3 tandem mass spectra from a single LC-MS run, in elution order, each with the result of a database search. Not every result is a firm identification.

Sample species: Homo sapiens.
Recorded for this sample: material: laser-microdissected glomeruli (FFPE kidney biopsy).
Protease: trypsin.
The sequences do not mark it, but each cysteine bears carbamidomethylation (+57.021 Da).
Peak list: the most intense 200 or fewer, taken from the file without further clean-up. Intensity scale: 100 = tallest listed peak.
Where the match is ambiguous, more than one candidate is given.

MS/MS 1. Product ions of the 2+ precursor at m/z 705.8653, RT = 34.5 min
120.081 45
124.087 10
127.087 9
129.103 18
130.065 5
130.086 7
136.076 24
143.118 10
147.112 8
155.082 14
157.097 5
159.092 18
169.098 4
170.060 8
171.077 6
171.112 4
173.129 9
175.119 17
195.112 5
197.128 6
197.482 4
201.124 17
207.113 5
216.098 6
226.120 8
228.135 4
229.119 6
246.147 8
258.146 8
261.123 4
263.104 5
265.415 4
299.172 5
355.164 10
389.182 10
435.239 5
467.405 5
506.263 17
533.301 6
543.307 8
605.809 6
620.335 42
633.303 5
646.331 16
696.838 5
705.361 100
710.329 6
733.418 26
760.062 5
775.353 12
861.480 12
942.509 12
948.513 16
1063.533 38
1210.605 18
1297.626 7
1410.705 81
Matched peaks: 175.12 [y(1) +R]; 533.30 [y(4) +TTK[Formyl]]; 620.34 [y(5) +S]; 733.42 [y(6) +I]; 861.48 [y(7) +Q]; 948.51 [y(8) +S]; 1063.53 [y(9) +D]; 1210.61 [y(10) +F]; 605.81 [y(10)^2+]; 1297.63 [y(11) +S]; 201.12 [b(2) +IS]; 173.13 [a(2)]; 120.08 [F immonium]
Rank 1: ISFDSQISTTK[Formyl]R
Assignment confidence: 0.85
Runners-up: none in contention
Modified residues: formylation on K11 | Calculated mass: 1409.7151 Da | Mass error: +0.7 ppm

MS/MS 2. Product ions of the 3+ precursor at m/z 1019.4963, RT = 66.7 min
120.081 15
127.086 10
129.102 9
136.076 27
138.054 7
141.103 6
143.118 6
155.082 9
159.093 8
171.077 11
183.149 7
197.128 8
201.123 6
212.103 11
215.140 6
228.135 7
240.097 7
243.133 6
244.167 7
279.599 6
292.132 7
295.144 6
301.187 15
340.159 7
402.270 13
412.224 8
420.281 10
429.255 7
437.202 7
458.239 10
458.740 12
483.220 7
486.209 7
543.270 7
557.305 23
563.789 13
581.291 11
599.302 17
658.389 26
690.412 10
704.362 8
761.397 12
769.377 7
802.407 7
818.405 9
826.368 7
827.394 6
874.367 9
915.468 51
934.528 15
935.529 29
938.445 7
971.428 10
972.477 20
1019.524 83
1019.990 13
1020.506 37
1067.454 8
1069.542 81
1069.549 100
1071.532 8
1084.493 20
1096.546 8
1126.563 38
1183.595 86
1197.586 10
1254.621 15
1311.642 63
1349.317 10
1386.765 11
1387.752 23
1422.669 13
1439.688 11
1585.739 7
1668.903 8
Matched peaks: 244.17 [y(2) +PK]; 301.19 [y(3) +G]; 557.31 [y(6) +GAQ]; 704.36 [y(7) +F]; 761.40 [y(8) +G]; 818.41 [y(9) +G]; 915.47 [y(10) +P]; 458.24 [y(10)^2+]; 972.48 [y(11) +G]; 1069.54 [y(12) +P]; 1126.56 [y(13) +G]; 563.79 [y(13)^2+]; 1183.60 [y(14) +G]; 1254.62 [y(15) +A]; 1311.64 [y(16) +G]; 1439.69 [y(17) +Q]; 243.13 [b(2) +EL]; 599.30 [b(5) +EQV]; 874.37 [b(7) +CN[Deamidated]]; 971.43 [b(8) +P]; 1084.49 [b(9) +I]; 1197.59 [b(10) +I]; 129.10 [y(1)-H2O]; 412.22 [y(4)-NH3]; 1422.67 [y(17)-NH3]; 1585.74 [y(18)-NH3]; 581.29 [b(5)-H2O]; 1067.45 [b(9)-NH3]; 215.14 [a(2)]; 127.09 [internal GP-CO]; 155.08 [internal GP]; 201.12 [internal IS]; 212.10 [internal GGP]; 228.14 [internal QV]; 120.08 [F immonium]; 136.08 [Y immonium]
Rank 1: ELEQVCN[Deamidated]PIISGLYQGAGGPGPGGFGAQGPK
Assignment confidence: 0.98
Runners-up: none in contention
Modified residues: deamidation on N7 | Calculated mass: 3055.4709 Da | Mass error: -1.3 ppm

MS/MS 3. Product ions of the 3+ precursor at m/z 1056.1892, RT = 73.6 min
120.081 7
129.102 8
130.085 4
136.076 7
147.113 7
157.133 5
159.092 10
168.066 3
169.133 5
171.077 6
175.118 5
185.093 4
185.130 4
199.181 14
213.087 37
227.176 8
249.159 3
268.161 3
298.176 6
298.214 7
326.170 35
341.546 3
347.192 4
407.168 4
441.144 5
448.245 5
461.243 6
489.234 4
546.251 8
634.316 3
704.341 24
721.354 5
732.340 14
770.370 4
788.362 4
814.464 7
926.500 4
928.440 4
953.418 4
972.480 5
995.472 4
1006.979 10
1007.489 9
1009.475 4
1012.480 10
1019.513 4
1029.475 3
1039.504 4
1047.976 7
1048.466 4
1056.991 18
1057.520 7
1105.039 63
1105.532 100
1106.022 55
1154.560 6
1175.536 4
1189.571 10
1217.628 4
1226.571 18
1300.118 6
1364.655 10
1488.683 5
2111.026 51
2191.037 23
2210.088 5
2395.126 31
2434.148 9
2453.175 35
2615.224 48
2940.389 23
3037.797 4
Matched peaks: 147.11 [y(1) +K]; 347.19 [y(3) +AE]; 448.25 [y(4) +T]; 634.32 [y(5) +W]; 721.35 [y(6) +S]; 1012.48 [y(9) +YGA]; 1006.98 [y(17)^2+]; 1105.04 [y(19)^2+ +PV]; 2395.13 [y(20) +W]; 1226.57 [y(21)^2+ +G]; 2615.22 [y(22) +Y]; 1364.66 [y(23)^2+ +I]; 2940.39 [y(25) +PD]; 227.18 [b(2) +LL]; 129.10 [y(1)-H2O]; 130.09 [y(1)-NH3]; 1047.98 [y(18)-NH3^2+]; 2191.04 [y(19)-H2O]; 1189.57 [y(20)-NH3^2+]; 2434.15 [y(21)-H2O]; 199.18 [a(2)]; 185.09 [internal PD-CO]; 213.09 [internal PD]; 326.17 [internal LPD]; 489.23 [internal PDIY]; 732.34 [internal PDIYGW]; 136.08 [Y immonium]; 159.09 [W immonium]; 1007.49 [y(17)^2+ isotope]; 1105.53 [y(19)^2+ isotope]
Rank 1: LLPDIYGWPVATENWEQK[Methyl]YGASWTAEK
Assignment confidence: 0.50
Runners-up: LLPDIYGWPVATE[Methyl]NWEQKYGASWTAEK (0.15); LLPDIYGWPVATENWE[Methyl]QKYGASWTAEK (0.15)